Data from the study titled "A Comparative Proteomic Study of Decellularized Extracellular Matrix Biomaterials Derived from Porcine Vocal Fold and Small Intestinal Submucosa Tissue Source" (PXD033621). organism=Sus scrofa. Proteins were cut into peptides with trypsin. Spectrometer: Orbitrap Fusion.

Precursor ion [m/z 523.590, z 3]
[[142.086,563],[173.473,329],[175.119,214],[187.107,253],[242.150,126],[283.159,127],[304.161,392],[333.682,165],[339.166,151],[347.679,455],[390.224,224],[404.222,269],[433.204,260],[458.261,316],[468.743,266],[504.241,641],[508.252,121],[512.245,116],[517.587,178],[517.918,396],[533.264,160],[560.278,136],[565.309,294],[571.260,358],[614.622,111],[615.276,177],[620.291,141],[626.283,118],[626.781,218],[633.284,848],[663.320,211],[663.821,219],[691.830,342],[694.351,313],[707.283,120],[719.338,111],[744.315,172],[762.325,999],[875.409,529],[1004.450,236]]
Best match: K[+58.0055]LQHELEEAEER, 75%
Peak assignments: y6+ at 762.325 | y5+ at 633.284 | y4+ at 504.241 | b2-NH3++ at 142.086 | y7+ at 875.409 | b5++ at 347.679 | precursor-NH3+++ at 517.918 | y2+ at 304.161 | y9++ at 571.260 | y11++ at 691.830 | b5+ at 694.351 | b4+ at 565.309 | b6++ at 404.222 | b7++ at 468.743 | y3+ at 433.204 | y8+ at 1004.450 | y10-NH3++ at 626.781 | y1+ at 175.119 | precursor-H2O+++ at 517.587 | y5-H2O+ at 615.276 | y6-H2O+ at 744.315 | b8++ at 533.264 | b5-NH3++ at 339.166 | b4++ at 283.159 | int. LQ at 242.150 | int. LQHE at 508.252 | y10-H2O++ at 626.283